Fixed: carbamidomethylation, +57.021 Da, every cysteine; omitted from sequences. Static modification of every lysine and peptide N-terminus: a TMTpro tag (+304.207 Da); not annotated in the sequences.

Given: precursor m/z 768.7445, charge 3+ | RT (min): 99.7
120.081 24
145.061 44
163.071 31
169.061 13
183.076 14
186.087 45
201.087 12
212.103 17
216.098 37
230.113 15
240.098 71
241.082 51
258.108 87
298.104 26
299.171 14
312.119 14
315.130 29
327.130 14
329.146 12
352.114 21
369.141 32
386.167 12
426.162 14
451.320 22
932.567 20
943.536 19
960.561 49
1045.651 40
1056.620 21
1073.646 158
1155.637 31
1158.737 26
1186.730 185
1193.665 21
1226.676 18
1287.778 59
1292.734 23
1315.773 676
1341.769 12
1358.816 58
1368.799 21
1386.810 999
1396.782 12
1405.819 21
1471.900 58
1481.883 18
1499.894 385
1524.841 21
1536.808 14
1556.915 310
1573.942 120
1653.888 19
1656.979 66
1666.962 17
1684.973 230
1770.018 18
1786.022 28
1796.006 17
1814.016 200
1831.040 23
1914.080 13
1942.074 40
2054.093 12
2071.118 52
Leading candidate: RTPMGLLLEALGQEQEAGS - secure
Theoretical neutral mass: 2303.2116 Da
Bond coverage: 12 of 18
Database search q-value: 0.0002
From protein: PRA1 family protein (Praf2, A0A0G2JTX2)
Precursor neutral mass: 2303.212 Da
Residues the ladder does not order: R1-L6, G18-S19
Fragment ions:
- 145.061: y2-H2O
- 163.071: y2
- 183.076: internal-EA-H2O
- 186.087: internal-GQ
- 201.087: internal-EA
- 216.098: y3-H2O
- 230.113: internal-QE-CO
- 240.098: internal-QE-H2O
- 258.108: internal-QE
- 299.171: internal-LGQ
- 315.130: internal-GQE
- 329.146: internal-QEA
- 386.167: internal-QEQ
- 932.567: a6
- 943.536: b6-NH3
- 960.561: b6
- 1045.651: a7
- 1056.620: b7-NH3
- 1073.646: b7
- 1158.737: a8
- 1186.730: b8
- 1287.778: a9
- 1315.773: b9
- 1358.816: a10
- 1368.799: b10-H2O
- 1386.810: b10
- 1471.900: a11
- 1481.883: b11-H2O
- 1499.894: b11
- 1556.915: b12
- 1656.979: a13
- 1666.962: b13-H2O
- 1684.973: b13
- 1786.022: a14
- 1796.006: b14-H2O
- 1814.016: b14
- 1914.080: a15
- 1942.074: b15
- 2054.093: b16-NH3
- 2071.118: b16

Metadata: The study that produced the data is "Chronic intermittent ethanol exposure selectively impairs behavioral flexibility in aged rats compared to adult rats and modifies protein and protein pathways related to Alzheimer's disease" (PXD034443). The material is from Rattus norvegicus. Experimental condition: material: hippocampus; time: aged (70 weeks old at start); tmt mix: ethanol gavage and water gavage rats; fraction: 14. Proteins were subjected to digestion with trypsin. Data acquired on Q Exactive HF.